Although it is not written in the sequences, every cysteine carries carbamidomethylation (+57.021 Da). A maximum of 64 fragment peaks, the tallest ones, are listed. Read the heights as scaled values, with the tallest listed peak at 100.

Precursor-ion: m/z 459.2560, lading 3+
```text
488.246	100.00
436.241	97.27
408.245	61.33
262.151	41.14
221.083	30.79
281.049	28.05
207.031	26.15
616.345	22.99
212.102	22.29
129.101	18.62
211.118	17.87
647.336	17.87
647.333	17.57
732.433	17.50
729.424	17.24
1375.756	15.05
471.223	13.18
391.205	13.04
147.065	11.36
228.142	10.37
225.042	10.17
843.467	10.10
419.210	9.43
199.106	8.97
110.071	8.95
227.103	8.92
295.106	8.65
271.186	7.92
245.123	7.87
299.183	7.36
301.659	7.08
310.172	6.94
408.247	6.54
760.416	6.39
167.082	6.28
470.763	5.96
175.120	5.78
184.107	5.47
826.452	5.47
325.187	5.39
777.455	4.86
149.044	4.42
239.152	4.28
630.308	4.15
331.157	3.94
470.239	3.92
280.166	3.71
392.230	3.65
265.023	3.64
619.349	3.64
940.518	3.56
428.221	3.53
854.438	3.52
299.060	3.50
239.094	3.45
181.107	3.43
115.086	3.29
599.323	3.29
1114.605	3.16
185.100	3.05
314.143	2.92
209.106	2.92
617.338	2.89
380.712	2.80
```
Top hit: ARAHPNLKPESR
P(correct): 0.99
Elemental formula: C58H98N22O17; Calculated mass: 1374.7480 Da; Explained intensity: 60%; Measured neutral mass: 1374.746 Da; Residues whose order the peaks leave open: A1-R2, P9-E10
Interpreted peaks:
```text
488.246	100.00 [y4]
436.241	97.27 [b4]
408.245	61.33 [?]
262.151	41.14 [y2]
221.083	30.79 [?]
281.049	28.05 [?]
207.031	26.15 [?]
616.345	22.99 [y5]
212.102	22.29 [int(PN)]
129.101	18.62 [?]
211.118	17.87 [b2-NH3]
647.336	17.87 [b6]
647.333	17.57 [?]
732.433	17.50 [?]
729.424	17.24 [y6]
1375.756	15.05 [precursor]
471.223	13.18 [y4-NH3]
391.205	13.04 [?]
147.065	11.36 [?]
228.142	10.37 [b2]
225.042	10.17 [?]
843.467	10.10 [y7]
419.210	9.43 [b4-NH3]
199.106	8.97 [int(PE-CO)]
110.071	8.95 [immonium H]
227.103	8.92 [int(PE)]
295.106	8.65 [?]
271.186	7.92 [a3]
245.123	7.87 [y2-NH3]
299.183	7.36 [b3]
301.659	7.08 [?]
310.172	6.94 [?]
408.247	6.54 [a4]
760.416	6.39 [b7]
167.082	6.28 [?]
470.763	5.96 [y8²⁺]
175.120	5.78 [y1]
184.107	5.47 [int(PN-CO)]
826.452	5.47 [?]
325.187	5.39 [int(PNL)]
777.455	4.86 [?]
149.044	4.42 [?]
239.152	4.28 [?]
630.308	4.15 [b6-NH3]
331.157	3.94 [?]
470.239	3.92 [y4-H2O]
280.166	3.71 [?]
392.230	3.65 [?]
265.023	3.64 [?]
619.349	3.64 [?]
940.518	3.56 [y8]
428.221	3.53 [?]
854.438	3.52 [?]
299.060	3.50 [?]
239.094	3.45 [?]
181.107	3.43 [?]
115.086	3.29 [?]
599.323	3.29 [?]
1114.605	3.16 [b10]
185.100	3.05 [?]
314.143	2.92 [?]
209.106	2.92 [?]
617.338	2.89 [?]
380.712	2.80 [b7²⁺]
```

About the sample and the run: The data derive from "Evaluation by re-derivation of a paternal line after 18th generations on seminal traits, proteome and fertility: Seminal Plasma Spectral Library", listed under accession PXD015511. The material is from Oryctolagus cuniculus. Sample details: strain: paternal line R; material: seminal plasma; extract: 1D SDS-PAGE gel slices, in-gel trypsin digest. Proteolytic enzyme: trypsin. Acquisition instrument: TripleTOF 5600.